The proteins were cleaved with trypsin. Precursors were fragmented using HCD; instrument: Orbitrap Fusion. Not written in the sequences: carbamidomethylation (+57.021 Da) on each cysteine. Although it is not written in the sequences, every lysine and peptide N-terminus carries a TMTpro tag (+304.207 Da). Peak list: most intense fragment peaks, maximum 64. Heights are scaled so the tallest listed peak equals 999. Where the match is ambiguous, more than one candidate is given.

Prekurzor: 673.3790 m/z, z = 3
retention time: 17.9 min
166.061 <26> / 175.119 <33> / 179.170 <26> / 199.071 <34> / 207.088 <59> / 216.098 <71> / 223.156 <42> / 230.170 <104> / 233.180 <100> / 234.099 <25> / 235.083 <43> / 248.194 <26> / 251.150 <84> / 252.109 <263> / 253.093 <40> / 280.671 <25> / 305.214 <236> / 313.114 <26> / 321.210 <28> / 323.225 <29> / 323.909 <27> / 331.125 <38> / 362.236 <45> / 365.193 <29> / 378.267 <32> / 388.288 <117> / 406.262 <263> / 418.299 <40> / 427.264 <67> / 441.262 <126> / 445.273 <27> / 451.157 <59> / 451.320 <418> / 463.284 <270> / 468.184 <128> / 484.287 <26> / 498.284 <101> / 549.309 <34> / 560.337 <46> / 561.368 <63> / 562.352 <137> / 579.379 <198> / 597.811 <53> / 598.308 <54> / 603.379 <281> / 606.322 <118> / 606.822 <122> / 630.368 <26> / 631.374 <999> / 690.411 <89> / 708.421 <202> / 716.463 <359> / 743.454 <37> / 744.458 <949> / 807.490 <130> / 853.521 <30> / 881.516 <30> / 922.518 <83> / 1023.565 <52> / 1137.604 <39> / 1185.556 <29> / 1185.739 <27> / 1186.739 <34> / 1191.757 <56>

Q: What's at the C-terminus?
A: It is lysine (K).

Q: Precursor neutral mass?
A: 2017.115 Da, i.e. (m/z − 1.00728) × 3.

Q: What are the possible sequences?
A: TGPALHNTDVEQK
Match confidence: very high

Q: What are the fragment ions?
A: 216.10 NT internal | 223.16 LH-CO internal | 251.15 LH internal | 252.11 HN internal | 305.21 whole tag | 313.11 NTD-H2O internal | 331.13 NTD internal | 365.19 LHN internal | 378.27 a1 | 406.26 b1 | 441.26 b6 2+ | 445.27 b2-H2O | 451.32 y1 | 463.28 b2 | 468.18 HNTD internal | 498.28 b7 2+ | 560.34 b3 | 561.37 y2-H2O | 562.35 y2-NH3 | 579.38 y2 | 597.81 b9-NH3 2+ | 598.31 b9-NH3 2+ M+1 | 603.38 a4 | 606.32 b9 2+ | 606.82 b9 2+ M+1 | 631.37 b4 | 690.41 y3-H2O | 708.42 y3 | 716.46 a5 | 744.46 b5 | 807.49 y4 | 853.52 a6 | 881.52 b6 | 922.52 y5 | 1023.57 y6 | 1137.60 y7

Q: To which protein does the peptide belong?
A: G-substrate phosphatase inhibitor (Ppp1r17, A6K100), residues 104 to 116.

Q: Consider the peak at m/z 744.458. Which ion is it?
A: m/z 744.458 is identified as b5, representing the first 5 residues (TGPAL), charge 1+.

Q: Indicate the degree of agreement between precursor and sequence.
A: The calculated m/z equals 673.3769; accordingly, the error equals +3.1 ppm.